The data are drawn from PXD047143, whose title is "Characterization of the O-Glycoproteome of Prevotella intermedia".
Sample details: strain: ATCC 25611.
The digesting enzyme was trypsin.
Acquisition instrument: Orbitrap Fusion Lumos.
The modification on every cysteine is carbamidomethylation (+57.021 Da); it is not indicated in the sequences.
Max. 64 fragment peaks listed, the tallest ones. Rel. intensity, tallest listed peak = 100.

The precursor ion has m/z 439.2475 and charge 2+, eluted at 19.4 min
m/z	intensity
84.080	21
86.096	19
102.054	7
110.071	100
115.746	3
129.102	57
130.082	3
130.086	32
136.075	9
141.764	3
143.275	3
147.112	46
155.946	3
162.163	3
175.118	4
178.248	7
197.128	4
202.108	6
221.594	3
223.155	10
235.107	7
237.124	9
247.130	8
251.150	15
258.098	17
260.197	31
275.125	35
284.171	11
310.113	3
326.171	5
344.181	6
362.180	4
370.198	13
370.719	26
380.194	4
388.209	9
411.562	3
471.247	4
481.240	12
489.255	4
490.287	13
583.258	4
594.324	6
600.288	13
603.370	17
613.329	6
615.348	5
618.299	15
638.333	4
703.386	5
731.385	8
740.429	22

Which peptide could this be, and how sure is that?
HHITELK, firm, 99%

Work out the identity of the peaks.
84.080 imm(K-NH3), 86.096 imm(L/I), 102.054 imm(E), 110.071 imm(H), 129.102 y1-H2O, 130.086 y1-NH3, 147.112 y1, 223.155 int(HI-CO), 247.130 a2, 251.150 int(HI), 260.197 y2, 275.125 b2, 326.171 int(ITE-H2O), 344.181 int(ITE), 370.198 b3-H2O, 370.719 y6++, 388.209 b3, 471.247 b4-H2O, 481.240 int(HITE), 489.255 b4, 490.287 y4, 600.288 b5-H2O, 603.370 y5, 618.299 b5, 703.386 a6, 731.385 b6, 740.429 y6

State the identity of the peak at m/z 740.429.
m/z 740.429 = y6; the last 6 residues (HITELK), charge 1+.

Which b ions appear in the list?
b2, b3, b4, b5 and b6.

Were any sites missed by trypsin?
There are none.